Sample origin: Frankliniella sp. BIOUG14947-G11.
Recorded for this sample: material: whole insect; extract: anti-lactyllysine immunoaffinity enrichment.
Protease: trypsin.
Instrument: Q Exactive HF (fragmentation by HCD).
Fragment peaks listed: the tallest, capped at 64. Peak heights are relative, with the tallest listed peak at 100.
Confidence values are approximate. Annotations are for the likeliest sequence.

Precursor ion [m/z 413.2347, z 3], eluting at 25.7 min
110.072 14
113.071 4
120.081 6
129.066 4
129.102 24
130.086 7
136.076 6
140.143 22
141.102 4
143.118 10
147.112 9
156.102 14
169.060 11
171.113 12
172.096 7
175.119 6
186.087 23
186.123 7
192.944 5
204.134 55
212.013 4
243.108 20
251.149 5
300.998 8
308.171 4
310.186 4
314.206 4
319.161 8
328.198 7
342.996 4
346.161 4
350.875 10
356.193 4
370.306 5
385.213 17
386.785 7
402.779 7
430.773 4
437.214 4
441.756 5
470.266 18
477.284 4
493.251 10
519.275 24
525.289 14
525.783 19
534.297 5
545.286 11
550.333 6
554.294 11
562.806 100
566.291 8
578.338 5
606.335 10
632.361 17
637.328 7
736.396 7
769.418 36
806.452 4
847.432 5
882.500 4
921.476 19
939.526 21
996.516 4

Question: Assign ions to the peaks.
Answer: 110.072 is imm. H, 129.102 is y1-H2O, 130.086 is y1-NH3, 143.118 is a2, 147.112 is y1, 171.113 is b2, 186.087 is int(GQ), 186.123 is y2-H2O, 204.134 is y2, 243.108 is int(GQG), 251.149 is int(IH), 308.171 is y5-NH3^2, 314.206 is int(IK(lac)), 319.161 is y3, 328.198 is a4, 356.193 is b4, 385.213 is y6^2, 441.756 is y7^2, 470.266 is y8^2, 519.275 is y4, 525.289 is y9-H2O^2, 525.783 is y9-NH3^2, 534.297 is y9^2, 554.294 is y10-NH3^2, 562.806 is y10^2, 566.291 is int(HIK(lac)D), 578.338 is a6, 606.335 is b6, 632.361 is y5, 769.418 is y6, 882.500 is y7, 939.526 is y8

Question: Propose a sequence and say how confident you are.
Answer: IGQGIHIK(lac)DGK
Confidence: 90%